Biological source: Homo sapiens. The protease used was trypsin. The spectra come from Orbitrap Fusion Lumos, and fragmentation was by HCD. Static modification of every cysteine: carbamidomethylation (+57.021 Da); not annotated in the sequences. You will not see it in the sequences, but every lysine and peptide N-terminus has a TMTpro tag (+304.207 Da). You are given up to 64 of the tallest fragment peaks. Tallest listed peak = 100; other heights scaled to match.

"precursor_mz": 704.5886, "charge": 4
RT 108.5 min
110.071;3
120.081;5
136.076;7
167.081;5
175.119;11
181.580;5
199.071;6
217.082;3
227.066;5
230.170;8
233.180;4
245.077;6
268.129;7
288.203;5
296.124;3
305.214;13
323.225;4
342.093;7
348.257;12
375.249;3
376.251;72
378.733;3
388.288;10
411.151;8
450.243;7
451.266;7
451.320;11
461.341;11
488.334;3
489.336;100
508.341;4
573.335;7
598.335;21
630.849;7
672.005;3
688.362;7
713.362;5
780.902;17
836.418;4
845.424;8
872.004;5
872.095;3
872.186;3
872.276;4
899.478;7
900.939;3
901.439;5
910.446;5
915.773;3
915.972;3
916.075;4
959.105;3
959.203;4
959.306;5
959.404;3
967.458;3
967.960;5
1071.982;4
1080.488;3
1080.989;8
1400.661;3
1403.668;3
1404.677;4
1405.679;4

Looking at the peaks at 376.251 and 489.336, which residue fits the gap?
Difference 113.085, in line with leucine or isoleucine (L/I) (residue mass 113.084).

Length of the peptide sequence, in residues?
18 residues.

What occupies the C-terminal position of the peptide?
Arginine, written R.

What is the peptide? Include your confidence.
ALPS[+79.9663]EDEEGQDDKDFYLR
Confidence: firm, 99%
Could also be: nothing close

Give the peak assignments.
489.336 is b2, 376.251 is b1, 598.335 is y4, 780.902 is y10 2+, 305.214 is cleaved tag, 348.257 is a1, 175.119 is y1, 461.341 is a2, 845.424 is y11 2+, 136.076 is immonium Y, 688.362 is y8 2+, 451.266 is y3, 573.335 is y6 2+, 899.478 is b6-H3PO4, 630.849 is y7 2+, 245.077 is internal-ED, 901.439 is y12-NH3 2+, 227.066 is internal-ED-H2O, 288.203 is y2, 120.081 is immonium F, 967.960 is y13 2+ M+1, 713.362 is y5, 836.418 is y11-H2O 2+, 967.458 is y13 2+, 900.939 is y12-H2O 2+, 217.082 is internal-ED-CO

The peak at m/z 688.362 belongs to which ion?
It is y8 2+ at m/z 688.362: the last 8 residues (DDKDFYLR), charge 2+.

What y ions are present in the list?
y1, y2, y3, y4, y5, y6, y7, y8, y10, y11 and y13.

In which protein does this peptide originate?
Nesprin-1 (SYNE1, Q8NF91), residues 8302 to 8319.

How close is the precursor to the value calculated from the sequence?
From the calculated m/z, 704.5884, an error of +0.2 ppm follows.